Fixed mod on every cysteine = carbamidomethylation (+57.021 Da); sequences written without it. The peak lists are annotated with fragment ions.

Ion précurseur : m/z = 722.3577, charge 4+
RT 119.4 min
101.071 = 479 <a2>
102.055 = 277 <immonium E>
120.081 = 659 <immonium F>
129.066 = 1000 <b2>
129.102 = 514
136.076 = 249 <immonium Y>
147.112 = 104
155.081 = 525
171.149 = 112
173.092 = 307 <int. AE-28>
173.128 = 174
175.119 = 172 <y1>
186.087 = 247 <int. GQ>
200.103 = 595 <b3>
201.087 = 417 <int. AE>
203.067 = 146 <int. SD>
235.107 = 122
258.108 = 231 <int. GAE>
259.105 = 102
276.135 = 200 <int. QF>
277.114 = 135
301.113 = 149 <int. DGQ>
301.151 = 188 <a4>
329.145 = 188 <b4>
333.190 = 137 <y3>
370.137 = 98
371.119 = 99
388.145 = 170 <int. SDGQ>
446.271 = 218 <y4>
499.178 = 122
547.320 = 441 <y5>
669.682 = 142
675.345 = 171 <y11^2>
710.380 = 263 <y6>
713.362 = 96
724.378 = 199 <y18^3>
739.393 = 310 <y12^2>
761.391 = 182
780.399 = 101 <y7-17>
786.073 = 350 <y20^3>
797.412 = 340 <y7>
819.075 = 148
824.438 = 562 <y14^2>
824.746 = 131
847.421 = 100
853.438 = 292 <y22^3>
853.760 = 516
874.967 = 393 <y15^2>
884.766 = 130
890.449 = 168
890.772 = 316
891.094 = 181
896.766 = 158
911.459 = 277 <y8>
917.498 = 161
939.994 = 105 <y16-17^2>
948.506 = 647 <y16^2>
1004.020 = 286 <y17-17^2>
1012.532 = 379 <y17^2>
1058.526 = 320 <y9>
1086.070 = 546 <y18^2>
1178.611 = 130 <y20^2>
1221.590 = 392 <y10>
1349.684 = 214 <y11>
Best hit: AGAESDGQFQFTGIKKYFNSYTLTGR, probability 99%
Mods: none; Calculated mass: 2885.3984 Da; Error: +1.1 ppm; Bond coverage: 20 of 25; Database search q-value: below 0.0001; Taxon: Mus musculus

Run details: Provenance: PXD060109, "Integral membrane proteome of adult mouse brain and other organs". Source organism: Mus musculus. Sample conditions: genotype: wild type; material: heart; extract: integral membrane fraction (carbonate-extracted); time: adult. The digest was prepared with trypsin.